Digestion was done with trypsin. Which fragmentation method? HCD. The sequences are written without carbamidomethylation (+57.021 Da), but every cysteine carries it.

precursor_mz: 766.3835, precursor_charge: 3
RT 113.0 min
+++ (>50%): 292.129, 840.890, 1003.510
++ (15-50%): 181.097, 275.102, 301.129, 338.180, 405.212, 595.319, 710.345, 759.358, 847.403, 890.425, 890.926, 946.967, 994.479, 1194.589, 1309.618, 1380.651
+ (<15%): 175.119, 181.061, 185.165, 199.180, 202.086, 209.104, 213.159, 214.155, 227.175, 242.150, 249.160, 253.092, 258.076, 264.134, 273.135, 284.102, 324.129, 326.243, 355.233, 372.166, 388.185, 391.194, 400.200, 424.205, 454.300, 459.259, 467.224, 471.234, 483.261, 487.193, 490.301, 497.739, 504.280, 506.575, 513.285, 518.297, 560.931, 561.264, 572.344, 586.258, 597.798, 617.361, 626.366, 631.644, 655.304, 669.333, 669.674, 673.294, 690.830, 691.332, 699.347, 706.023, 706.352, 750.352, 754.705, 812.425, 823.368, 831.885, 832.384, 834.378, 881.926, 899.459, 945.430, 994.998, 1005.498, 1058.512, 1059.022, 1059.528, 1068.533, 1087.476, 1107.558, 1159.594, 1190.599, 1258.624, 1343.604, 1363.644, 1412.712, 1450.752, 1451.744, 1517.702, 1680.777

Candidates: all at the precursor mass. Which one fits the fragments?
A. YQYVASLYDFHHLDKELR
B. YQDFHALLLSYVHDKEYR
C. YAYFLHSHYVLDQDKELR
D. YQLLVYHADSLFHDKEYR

The peptide is YQLLVYHADSLFHDKEYR (D). For the b and y ions, the match counts are 3 for A, 10 for B, 1 for C and 26 for D.

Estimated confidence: 99%
What each peak is: 175.119 [y1], 185.165 [int LV-CO], 199.180 [int LL-CO], 209.104 [int HA], 213.159 [int LV], 214.155 [int QL-CO], 227.175 [int LL], 242.150 [int QL], 253.092 [int HD], 264.134 [a2], 273.135 [int YH-CO], 275.102 [b2-NH3], 292.129 [b2], 301.129 [int YH], 324.129 [int HAD], 326.243 [int LLV], 338.180 [y2], 355.233 [int QLL], 372.166 [int YHA], 388.185 [b3-NH3], 400.200 [int VYH], 405.212 [b3], 424.205 [y6++], 454.300 [int QLLV], 467.224 [y3], 471.234 [int VYHA], 487.193 [int YHAD], 490.301 [a4], 497.739 [y7++], 513.285 [int LVYH], 518.297 [b4], 595.319 [y4], 597.798 [y9++], 617.361 [b5], 631.644 [y15+++], 690.830 [y11++], 691.332 [y11++ isotope], 710.345 [y5], 750.352 [y12-H2O++], 759.358 [y12++], 831.885 [y13-H2O++], 832.384 [y13-NH3++], 840.890 [y13++], 847.403 [y6], 890.425 [y14++], 890.926 [y14++ isotope], 946.967 [y15++], 994.479 [y7], 994.998 [y16-NH3++], 1003.510 [y16++], 1059.022 [y17-NH3++], 1059.528 [y17-NH3++ isotope], 1107.558 [y8], 1194.589 [y9], 1309.618 [y10], 1380.651 [y11], 1517.702 [y12], 1680.777 [y13]